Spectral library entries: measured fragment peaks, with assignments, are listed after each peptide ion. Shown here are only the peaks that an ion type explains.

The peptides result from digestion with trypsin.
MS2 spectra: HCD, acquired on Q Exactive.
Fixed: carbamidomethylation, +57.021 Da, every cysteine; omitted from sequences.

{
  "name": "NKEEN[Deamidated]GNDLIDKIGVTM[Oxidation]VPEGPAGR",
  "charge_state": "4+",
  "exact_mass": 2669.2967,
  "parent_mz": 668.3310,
  "mz": [199.1073,201.1229,209.0917,226.1182,227.1021,243.1443,249.0896,284.1234,333.1717,342.1765,372.1867,400.2296,451.6771,457.2508,501.2299,568.2837,586.2935,616.2563,683.3456,771.3770,782.4121,862.4268,862.9293,902.3464,1015.4293,1128.5161,1243.5424],
  "height": [8,5,4,7,7,4,4,3,3,37,4,7,5,41,3,4,17,6,100,3,5,5,7,14,7,4,3],
  "assignment": ["int PE-CO","int VT","int PE-H2O","b2-NH3","int PE","b2","int TM[Oxidation]","int PEG","y7-H2O^2","y7^2","b3","y4","b8^2","y5","b4","y6-H2O","y6","b5","y7","b14^2","y8","b16-H2O^2","b16-H2O^2+i","b8","b9","b10","b11"]
}
ID confidence: 0.98